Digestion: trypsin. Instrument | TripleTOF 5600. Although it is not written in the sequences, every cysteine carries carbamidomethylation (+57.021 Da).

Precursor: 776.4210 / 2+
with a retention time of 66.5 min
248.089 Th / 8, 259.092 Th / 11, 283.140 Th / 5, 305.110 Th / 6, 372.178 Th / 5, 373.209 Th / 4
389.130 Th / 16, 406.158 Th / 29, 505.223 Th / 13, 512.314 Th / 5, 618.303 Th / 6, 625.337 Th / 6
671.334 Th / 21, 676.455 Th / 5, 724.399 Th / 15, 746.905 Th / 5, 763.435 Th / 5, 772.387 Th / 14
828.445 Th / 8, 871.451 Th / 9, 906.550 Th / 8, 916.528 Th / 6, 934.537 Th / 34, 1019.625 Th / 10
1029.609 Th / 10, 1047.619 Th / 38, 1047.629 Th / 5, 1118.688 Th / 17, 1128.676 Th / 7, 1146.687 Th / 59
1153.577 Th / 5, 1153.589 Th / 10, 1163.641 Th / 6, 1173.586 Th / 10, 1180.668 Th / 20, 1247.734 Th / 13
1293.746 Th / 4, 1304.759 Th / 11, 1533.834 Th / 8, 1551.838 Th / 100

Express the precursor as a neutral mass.
1550.827 Da = 2 × (m/z − 1.00728).

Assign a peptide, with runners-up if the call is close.
* EEIPRVPIIVTGND (prob. 99%)

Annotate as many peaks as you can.
248.089 = y_2 | 259.092 = b_2 | 305.110 = y_3 | 372.178 = b_3 | 389.130 = y_4-NH3 | 406.158 = y_4 | 505.223 = y_5 | 618.303 = y_6 | 625.337 = b_5 | 676.455 = PRVPII internal | 724.399 = b_6 | 828.445 = y_8 | 916.528 = b_8-H2O | 934.537 = b_8 | 1019.625 = a_9 | 1029.609 = b_9-H2O | 1047.619 = b_9 | 1118.688 = a_10 | 1128.676 = b_10-H2O | 1146.687 = b_10 | 1163.641 = y_11-NH3 | 1180.668 = y_11 | 1247.734 = b_11 | 1293.746 = y_12 | 1304.759 = b_12 | 1551.838 = prec

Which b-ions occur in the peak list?
b2, b3, b5, b6, b8, b9, b10, b11 and b12.

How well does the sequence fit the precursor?
Computed m/z 776.4225, giving -1.9 ppm error.